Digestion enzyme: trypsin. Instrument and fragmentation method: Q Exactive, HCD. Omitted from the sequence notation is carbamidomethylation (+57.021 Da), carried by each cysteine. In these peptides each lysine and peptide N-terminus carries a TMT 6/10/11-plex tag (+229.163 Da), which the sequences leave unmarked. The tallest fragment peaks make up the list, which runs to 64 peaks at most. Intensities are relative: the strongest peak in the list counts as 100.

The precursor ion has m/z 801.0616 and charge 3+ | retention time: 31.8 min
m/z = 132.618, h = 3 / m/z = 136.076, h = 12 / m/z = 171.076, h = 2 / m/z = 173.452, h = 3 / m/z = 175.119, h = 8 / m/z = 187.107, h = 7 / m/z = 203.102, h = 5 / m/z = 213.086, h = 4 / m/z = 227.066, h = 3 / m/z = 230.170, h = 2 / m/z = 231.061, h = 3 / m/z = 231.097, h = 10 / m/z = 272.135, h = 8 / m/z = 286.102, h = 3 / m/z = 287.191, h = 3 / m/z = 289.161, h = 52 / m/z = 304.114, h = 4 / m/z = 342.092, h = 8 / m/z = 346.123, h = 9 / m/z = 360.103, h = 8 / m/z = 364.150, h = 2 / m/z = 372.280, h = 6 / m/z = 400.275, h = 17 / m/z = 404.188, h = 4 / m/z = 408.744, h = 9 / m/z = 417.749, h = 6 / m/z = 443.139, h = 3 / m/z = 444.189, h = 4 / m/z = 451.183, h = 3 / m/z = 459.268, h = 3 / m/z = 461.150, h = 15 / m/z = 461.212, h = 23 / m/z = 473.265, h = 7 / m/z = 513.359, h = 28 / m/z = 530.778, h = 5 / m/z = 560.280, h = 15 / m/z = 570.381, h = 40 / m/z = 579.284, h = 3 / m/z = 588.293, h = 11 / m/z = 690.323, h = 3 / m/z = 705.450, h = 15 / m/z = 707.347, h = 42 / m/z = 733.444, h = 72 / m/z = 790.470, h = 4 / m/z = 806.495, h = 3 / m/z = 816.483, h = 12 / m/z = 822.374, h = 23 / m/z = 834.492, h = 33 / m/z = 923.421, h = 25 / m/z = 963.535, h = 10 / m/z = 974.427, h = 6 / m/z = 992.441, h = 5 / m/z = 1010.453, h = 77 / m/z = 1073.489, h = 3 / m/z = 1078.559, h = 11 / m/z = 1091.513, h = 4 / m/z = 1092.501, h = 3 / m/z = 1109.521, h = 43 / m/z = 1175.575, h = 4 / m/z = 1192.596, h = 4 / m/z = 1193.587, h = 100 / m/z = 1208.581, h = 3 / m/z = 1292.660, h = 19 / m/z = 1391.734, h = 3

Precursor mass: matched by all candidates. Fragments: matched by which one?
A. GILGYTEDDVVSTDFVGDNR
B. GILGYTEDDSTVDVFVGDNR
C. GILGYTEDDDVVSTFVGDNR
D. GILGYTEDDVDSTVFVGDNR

A, sequence GILGYTEDDVVSTDFVGDNR. Ion types: b and y; matched: 22 for A, 16 for B, 16 for C and 18 for D.

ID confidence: 0.99
Fragment matches:
ion	m/z
y1 +R	175.119
y2 +N	289.161
y3 +D	404.188
y4 +G	461.212
y5 +V	560.280
y6 +F	707.347
y7 +D	822.374
y8 +T	923.421
y9 +S	1010.453
y10 +V	1109.521
y11 +V	1208.581
b1 +G	287.191
b2 +I	400.275
b3 +L	513.359
b4 +G	570.381
b5 +Y	733.444
b6 +T	834.492
b7 +E	963.535
b8 +D	1078.559
b9 +D	1193.587
b10 +V	1292.660
b11 +V	1391.734
y2-NH3	272.135
y6-NH3	690.323
y9-H2O	992.441
y10-H2O	1091.513
y10-NH3	1092.501
b6-H2O	816.483
b9-H2O	1175.575
a2	372.280
a5	705.450
a6	806.495
int VS	187.107
int TE-CO	203.102
int TE-H2O	213.086
int DD	231.061
int TE	231.097
int STD-H2O	286.102
int STD	304.114
int EDD-H2O	342.092
int TED	346.123
int EDD	360.103
int TDF	364.150
int GYTE	451.183
int TEDD	461.150
immonium Y	136.076
intact tag	230.170